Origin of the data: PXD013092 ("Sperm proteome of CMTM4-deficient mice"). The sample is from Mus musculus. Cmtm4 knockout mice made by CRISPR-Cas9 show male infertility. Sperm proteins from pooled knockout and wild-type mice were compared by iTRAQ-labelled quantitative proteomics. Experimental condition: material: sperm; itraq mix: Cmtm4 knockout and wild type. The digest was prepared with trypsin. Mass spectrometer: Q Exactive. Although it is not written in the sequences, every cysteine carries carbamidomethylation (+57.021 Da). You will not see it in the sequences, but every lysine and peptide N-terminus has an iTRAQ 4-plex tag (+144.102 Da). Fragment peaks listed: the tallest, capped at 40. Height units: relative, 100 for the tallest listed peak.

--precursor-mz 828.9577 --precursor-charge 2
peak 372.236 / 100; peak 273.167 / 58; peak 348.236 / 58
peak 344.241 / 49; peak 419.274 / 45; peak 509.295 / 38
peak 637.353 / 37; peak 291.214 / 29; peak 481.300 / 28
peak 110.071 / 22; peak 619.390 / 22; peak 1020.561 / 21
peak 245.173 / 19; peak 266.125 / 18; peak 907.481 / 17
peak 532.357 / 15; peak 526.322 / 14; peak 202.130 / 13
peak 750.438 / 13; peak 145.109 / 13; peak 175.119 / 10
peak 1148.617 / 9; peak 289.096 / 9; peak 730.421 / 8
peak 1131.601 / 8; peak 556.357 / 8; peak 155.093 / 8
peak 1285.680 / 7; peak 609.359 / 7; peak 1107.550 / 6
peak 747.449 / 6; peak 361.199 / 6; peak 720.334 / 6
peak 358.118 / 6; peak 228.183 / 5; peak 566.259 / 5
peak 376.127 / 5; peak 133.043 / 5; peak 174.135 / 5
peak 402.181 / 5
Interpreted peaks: 110.071 Imm-H; 133.043 Imm-C(cam); 145.109 tag ion; 174.135 a1+; 202.130 b1+; 245.173 a2+; 266.125 internal HQ; 273.167 b2+; 289.096 internal CQ; 291.214 y1+; 344.241 a3+; 348.236 y2+; 358.118 internal CQS-H2O; 372.236 b3+; 376.127 internal CQS; 402.181 internal QLC; 419.274 y3+; 481.300 a4+; 509.295 b4+; 532.357 y4+; 609.359 a5+; 619.390 y5+; 637.353 b5+; 730.421 y6-NH3+; 747.449 y6+; 750.438 b6+; 907.481 y7+; 1020.561 y8+; 1107.550 b9-H2O+; 1131.601 y9-NH3+; 1148.617 y9+; 1285.680 y10+
Potential peptides: {"GAVHQLCQSLAGK": 0.99}
Formula: C65[13C]6H121N21[15N]2O20S; Precursor error: -0.8 ppm; Intensity explained: 92%; Bond coverage: 12 of 12; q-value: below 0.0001; Protein: Dihydropteridine reductase (Qdpr, Q8BVI4); Order not fixed by the main ion series: none